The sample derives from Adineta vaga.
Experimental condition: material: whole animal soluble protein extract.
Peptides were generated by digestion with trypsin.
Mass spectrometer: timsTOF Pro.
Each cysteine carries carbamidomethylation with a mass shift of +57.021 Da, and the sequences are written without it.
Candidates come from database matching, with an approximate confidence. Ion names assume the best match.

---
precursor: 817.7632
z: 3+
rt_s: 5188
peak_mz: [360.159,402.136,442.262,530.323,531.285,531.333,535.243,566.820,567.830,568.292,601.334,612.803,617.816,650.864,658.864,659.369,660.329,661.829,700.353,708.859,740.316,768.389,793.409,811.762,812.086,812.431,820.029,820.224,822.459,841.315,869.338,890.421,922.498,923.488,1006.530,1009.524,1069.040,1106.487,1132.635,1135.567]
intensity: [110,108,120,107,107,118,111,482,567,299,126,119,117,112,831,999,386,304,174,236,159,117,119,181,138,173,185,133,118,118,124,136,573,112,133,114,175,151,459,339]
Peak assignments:
internal YELE: 535.243
y9++: 566.820
b9++: 568.292
b5: 601.334
y11++: 658.864
y11++ M+1: 659.369
b11++: 660.329
b12++: 708.859
precursor-H2O+++: 811.762
precursor-NH3+++: 812.086
y7: 922.498
b8: 1006.530
y9: 1132.635
b9: 1135.567
Best hit: LPFDKYELEPSPLTQYILER (prob. 90%)
Chemical formula: C115H175N25O34; Share of listed intensity explained: 57%; Backbone bonds with an ion: 6 of 19; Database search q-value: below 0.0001; Observed mass: 2450.268 Da; Order not fixed by the main ion series: L1-K5, Y6-L8, P10-S11, T14-R20